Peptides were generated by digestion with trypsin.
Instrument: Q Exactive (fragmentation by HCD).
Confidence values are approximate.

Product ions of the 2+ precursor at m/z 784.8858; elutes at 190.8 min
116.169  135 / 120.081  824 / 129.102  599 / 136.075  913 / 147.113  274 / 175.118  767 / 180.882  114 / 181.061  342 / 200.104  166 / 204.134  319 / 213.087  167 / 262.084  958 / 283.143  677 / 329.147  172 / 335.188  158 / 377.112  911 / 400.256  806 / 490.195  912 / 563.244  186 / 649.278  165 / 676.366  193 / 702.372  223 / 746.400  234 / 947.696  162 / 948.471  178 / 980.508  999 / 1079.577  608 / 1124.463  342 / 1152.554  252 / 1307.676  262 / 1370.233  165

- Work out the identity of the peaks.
  y10 at 980.508, b2 at 262.084, b4 at 490.195, b3 at 377.112, Imm-F at 120.081, y4 at 400.256, y11 at 1079.577, y1-H2O at 129.102, y2 at 204.134, y1 at 147.113, y13 at 1307.676, y8 at 746.400

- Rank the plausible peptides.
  {"NM(ox)DLVSFTGSTPVGK": "99%"}

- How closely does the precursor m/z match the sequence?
  The calculated value is m/z 784.8849, and the resulting error is +1.2 ppm.